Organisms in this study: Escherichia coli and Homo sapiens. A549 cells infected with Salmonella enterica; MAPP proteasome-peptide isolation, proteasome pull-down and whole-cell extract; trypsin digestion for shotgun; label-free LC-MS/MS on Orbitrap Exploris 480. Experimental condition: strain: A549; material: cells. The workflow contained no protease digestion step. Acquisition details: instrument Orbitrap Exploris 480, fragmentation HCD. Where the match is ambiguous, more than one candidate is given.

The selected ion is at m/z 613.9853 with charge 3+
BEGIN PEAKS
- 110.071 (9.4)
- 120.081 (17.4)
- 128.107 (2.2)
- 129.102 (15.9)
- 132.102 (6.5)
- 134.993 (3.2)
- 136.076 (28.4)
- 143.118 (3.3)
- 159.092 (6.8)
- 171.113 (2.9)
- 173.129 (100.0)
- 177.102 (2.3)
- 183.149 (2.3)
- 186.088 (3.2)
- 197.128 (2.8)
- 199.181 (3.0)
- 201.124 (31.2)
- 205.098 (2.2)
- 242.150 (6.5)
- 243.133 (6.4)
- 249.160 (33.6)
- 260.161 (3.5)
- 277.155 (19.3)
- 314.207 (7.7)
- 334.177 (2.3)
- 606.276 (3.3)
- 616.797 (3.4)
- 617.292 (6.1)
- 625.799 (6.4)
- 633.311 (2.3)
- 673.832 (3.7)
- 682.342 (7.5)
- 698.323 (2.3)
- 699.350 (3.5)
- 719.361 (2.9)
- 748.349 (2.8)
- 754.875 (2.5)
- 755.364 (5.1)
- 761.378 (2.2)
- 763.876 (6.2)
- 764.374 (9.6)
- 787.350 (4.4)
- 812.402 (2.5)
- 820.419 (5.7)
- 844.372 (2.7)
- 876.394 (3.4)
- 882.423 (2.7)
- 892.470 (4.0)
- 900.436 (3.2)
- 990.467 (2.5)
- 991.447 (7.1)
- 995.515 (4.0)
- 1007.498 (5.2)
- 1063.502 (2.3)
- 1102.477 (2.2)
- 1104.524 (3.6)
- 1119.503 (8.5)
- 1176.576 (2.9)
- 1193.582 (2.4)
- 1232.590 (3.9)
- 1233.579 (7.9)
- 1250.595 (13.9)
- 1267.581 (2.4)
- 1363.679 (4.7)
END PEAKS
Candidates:
1. SLLYIGWDKHYGFQL: 99%
Modifications: none
Molecular formula: C90H126N20O22
Precursor error: -0.8 ppm
Intensity explained: 79%
Protein: Proteasome subunit alpha type-4 (PSMA4, P25789)
Residues: 133-147
Measured neutral mass: 1838.934 Da
Assigned peaks: 110.071 [Imm-H] | 120.081 [Imm-F] | 132.102 [y1] | 136.076 [Imm-Y] | 143.118 [int. IG-28] | 159.092 [Imm-W] | 171.113 [int. IG] | 173.129 [a2] | 177.102 [int. GF-28] | 201.124 [b2] | 205.098 [int. GF] | 242.150 [y2-18] | 243.133 [y2-17] | 249.160 [int. LY-28] | 260.161 [y2] | 277.155 [int. LY] | 314.207 [b3] | 334.177 [int. YIG] | 616.797 [y10-18^2] | 617.292 [y10-17^2] | 625.799 [y10^2] | 673.832 [y11-17^2] | 682.342 [y11^2] | 754.875 [y12-18^2] | 755.364 [y12-17^2] | 763.876 [y12^2] | 764.374 [y6] | 820.419 [y13^2] | 892.470 [y7] | 990.467 [y8-17] | 1007.498 [y8] | 1193.582 [y9] | 1232.590 [y10-18] | 1233.579 [y10-17] | 1250.595 [y10] | 1363.679 [y11]